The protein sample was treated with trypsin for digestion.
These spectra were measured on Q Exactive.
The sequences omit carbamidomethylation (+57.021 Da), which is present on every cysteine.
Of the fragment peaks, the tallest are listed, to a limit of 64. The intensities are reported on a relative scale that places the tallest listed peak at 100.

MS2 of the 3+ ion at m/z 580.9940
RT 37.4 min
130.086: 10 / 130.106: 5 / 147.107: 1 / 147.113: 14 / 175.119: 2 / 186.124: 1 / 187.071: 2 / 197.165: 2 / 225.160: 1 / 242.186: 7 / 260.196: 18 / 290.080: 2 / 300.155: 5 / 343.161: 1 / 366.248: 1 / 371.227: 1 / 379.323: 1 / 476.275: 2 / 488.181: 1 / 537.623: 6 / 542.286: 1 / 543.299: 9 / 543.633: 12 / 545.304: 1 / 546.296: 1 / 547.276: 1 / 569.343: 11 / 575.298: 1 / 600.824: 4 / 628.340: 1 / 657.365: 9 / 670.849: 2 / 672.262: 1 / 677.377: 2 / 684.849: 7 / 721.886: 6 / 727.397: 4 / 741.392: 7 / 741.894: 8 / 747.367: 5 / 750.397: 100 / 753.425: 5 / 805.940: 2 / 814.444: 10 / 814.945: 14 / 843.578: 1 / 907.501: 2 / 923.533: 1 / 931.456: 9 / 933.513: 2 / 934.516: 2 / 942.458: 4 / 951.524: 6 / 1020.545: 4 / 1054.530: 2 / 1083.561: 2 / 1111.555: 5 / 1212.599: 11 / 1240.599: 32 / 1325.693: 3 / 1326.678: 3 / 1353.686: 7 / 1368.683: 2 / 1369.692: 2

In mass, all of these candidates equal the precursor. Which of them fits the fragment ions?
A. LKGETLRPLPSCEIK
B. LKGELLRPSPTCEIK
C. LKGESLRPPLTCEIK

Option B. Matched b and y ions by option: 8 for A, 11 for B and 8 for C.

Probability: 0.99
Annotated peaks: 130.086: y1-17, 147.113: y1, 186.124: int KG, 187.071: int GE, 225.160: b2-17, 242.186: b2, 260.196: y2, 290.080: int CE, 300.155: int GEL, 371.227: y3-18, 488.181: int PTCE, 543.299: y14(3+), 543.633: y14(3+) M+1, 600.824: y10(2+), 657.365: y11(2+), 672.262: int PSPTCE, 721.886: y12(2+), 741.392: b13(2+), 741.894: b13(2+) M+1, 747.367: y6, 750.397: y13(2+), 814.444: y14(2+), 814.945: y14(2+) M+1, 931.456: y8